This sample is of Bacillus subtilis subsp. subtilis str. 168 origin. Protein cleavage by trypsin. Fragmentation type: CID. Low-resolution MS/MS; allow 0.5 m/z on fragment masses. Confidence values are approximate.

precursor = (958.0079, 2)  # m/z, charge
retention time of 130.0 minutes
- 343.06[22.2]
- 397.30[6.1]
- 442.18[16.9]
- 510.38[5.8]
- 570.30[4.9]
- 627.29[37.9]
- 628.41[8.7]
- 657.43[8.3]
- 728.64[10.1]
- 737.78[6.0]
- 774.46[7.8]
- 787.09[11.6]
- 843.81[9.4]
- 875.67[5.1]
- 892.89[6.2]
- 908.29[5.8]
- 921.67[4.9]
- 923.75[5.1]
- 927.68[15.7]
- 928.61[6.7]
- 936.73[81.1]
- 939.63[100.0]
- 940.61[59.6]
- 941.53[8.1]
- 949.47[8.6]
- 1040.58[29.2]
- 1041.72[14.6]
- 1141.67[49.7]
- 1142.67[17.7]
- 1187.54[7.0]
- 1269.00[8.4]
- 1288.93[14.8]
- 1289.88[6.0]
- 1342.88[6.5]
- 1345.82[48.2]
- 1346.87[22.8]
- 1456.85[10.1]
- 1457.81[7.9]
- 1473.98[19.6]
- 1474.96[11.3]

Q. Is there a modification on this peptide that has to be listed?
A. Yes, list carbamylation on the N-terminus.

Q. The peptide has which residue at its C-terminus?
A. That is lysine (K).

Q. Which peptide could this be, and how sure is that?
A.
- [+43.0058]-GELVQGFTTPGQFLHLK	fairly confident

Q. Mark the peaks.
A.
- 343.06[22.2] b3
- 397.30[6.1] y3
- 442.18[16.9] b4
- 510.38[5.8] y4
- 570.30[4.9] b5
- 627.29[37.9] b6
- 628.41[8.7] b6 iso1
- 657.43[8.3] y5
- 728.64[10.1] y13-H2O++
- 737.78[6.0] y13++
- 774.46[7.8] b7
- 787.09[11.6] y14++
- 843.81[9.4] y15++
- 875.67[5.1] b8
- 892.89[6.2] ?
- 908.29[5.8] y16++
- 921.67[4.9] y8-H2O
- 923.75[5.1] ?
- 927.68[15.7] ?
- 928.61[6.7] ?
- 936.73[81.1] ?
- 939.63[100.0] y8
- 940.61[59.6] y8 iso1
- 941.53[8.1] ?
- 949.47[8.6] ?
- 1040.58[29.2] y9
- 1041.72[14.6] y9 iso1
- 1141.67[49.7] y10
- 1142.67[17.7] y10 iso1
- 1187.54[7.0] ?
- 1269.00[8.4] ?
- 1288.93[14.8] y11
- 1289.88[6.0] y11 iso1
- 1342.88[6.5] ?
- 1345.82[48.2] y12
- 1346.87[22.8] y12 iso1
- 1456.85[10.1] y13-NH3
- 1457.81[7.9] y13-NH3 iso1
- 1473.98[19.6] y13
- 1474.96[11.3] y13 iso1

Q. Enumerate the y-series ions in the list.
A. y3, y4, y5, y8, y9, y10, y11, y12, y13, y14, y15 and y16.

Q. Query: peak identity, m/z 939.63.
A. m/z 939.63 represents y8, namely the last 8 residues (PGQFLHLK), charge 1+.